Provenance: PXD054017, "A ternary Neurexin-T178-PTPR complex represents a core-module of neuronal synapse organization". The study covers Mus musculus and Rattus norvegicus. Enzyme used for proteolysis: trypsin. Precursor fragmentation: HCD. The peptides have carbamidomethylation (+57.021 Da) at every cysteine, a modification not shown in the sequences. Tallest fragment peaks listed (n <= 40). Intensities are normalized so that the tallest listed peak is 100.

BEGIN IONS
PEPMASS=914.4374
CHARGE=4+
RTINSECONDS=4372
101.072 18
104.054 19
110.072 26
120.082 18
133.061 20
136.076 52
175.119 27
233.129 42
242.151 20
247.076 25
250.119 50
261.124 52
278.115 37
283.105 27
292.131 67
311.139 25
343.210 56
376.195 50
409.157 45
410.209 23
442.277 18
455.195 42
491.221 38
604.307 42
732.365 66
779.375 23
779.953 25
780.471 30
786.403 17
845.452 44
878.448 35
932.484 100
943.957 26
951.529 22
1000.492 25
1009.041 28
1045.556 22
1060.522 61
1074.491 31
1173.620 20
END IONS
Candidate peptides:
1. MDLSGNEIEYMEPHVFETVPYLQSLQLDSNR [strong]
Formula: C160H244N40O54S2
Precursor error: +5.1 ppm
Share of listed intensity explained: 47%
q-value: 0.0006
Protein's organism: Rattus norvegicus
Precursor neutral mass: 3653.720 Da
Identified fragments:
101.07: Imm-Q
104.05: Imm-M
110.07: Imm-H
120.08: Imm-F
136.08: Imm-Y
175.12: y1
233.13: int(PY-CO)
242.15: int(LQ)
247.08: b2
261.12: int(PY)
376.20: y3
491.22: y4
604.31: y5
732.37: y6
845.45: y7
932.48: y8
1173.62: y10